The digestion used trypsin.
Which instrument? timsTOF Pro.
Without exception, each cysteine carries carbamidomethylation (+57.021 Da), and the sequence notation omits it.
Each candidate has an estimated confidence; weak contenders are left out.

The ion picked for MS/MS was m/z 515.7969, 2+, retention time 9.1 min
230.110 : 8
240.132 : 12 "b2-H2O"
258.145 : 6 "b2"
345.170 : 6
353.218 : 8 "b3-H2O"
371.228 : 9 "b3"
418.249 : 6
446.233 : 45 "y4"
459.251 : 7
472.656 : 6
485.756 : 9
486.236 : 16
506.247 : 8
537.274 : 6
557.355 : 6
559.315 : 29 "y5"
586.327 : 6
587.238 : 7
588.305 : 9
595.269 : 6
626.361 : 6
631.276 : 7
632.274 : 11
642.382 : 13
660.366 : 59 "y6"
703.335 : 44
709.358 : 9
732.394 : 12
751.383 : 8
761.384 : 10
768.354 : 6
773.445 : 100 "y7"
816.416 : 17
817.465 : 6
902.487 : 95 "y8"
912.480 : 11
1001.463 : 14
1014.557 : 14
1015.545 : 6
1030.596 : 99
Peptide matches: {"KEITLEAAR": "99%"}
PTMs: none; Chemical formula: C44H79N13O15; Calculated monoisotopic mass: 1029.5819 Da; Precursor mass error: -2.5 ppm; Matched intensity: 48%; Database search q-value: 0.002; Cleavage: one end was not made by the enzyme; Order taken from the database: E6-R9